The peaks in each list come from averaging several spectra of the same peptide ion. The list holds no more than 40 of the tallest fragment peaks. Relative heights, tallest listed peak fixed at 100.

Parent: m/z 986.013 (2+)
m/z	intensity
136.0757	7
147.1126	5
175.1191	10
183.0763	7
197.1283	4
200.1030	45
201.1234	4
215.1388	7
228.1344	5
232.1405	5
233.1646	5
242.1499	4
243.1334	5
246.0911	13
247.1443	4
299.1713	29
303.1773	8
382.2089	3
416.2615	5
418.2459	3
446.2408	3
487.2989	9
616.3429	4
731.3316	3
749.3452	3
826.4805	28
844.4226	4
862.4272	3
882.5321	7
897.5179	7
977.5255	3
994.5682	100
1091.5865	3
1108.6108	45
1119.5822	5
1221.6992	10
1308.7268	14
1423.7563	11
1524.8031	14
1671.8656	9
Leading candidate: AQVFTDSLN[Deamidated]PAPLEALAGR - 98%
PTMs: deamidation on N9
Bond coverage: 14 of 18
Organism: Escherichia coli
Assignments:
175.1191 y1
183.0763 b2-NH3
200.1030 b2
201.1234 SL internal
215.1388 LE-CO internal
228.1344 QV internal
232.1405 y2
242.1499 LAG internal
243.1334 LE internal
247.1443 VF internal
299.1713 b3
303.1773 y3
416.2615 y4
418.2459 a4
446.2408 b4
487.2989 y5
616.3429 y6
731.3316 b7-H2O
749.3452 b7
826.4805 y8
844.4226 b8-H2O
862.4272 b8
897.5179 y9
994.5682 y10
1091.5865 y11-H2O

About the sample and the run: Sampled organism(s): Escherichia coli. Dissociation method: HCD.